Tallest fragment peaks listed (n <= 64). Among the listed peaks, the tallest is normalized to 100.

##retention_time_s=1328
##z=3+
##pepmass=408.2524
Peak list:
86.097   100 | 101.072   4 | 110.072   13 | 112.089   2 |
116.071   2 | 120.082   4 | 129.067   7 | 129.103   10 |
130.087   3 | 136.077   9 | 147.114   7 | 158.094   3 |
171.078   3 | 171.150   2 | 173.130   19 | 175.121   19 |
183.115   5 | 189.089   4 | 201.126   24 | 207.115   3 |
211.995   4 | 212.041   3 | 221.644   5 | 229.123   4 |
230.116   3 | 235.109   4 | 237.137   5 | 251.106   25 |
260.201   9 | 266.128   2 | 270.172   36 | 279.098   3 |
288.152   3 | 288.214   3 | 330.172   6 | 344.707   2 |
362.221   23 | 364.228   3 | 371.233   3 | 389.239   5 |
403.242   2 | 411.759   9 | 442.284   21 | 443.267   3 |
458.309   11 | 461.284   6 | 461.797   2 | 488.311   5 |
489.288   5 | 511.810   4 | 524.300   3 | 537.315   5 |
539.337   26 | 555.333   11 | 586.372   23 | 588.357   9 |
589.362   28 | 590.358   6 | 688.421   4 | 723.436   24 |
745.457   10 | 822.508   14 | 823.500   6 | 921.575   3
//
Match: ISTVVHQGLIR
Estimated probability: 0.99
Mods: none
Explained intensity: 53%
Backbone bonds with an ion: 8 of 10
Protein's organism: Homo sapiens
Precursor neutral mass: 1221.735 Da
Specificity: one end was not made by the enzyme
Order not shown by the fragments: G8-I10
Peak assignments: 86.097 Imm-L/I; 101.072 Imm-Q; 110.072 Imm-H; 112.089 Imm-R-NH3; 158.094 y(1)-NH3; 171.078 internal ST-H2O; 173.130 a(2); 175.121 y(1); 183.115 b(2)-H2O; 189.089 internal ST; 201.126 b(2); 237.137 internal VH; 266.128 internal HQ; 362.221 y(6)²⁺; 403.242 y(7)-NH3²⁺; 411.759 y(7)²⁺; 458.309 y(4); 461.284 y(8)²⁺; 511.810 y(9)²⁺; 555.333 y(10)²⁺; 586.372 y(5); 723.436 y(6); 822.508 y(7); 921.575 y(8)

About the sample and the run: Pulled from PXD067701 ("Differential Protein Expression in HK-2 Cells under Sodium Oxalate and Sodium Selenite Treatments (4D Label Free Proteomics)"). Derived from Homo sapiens. Digestion was done with trypsin. Spectra from Q Exactive, fragmentation method HCD.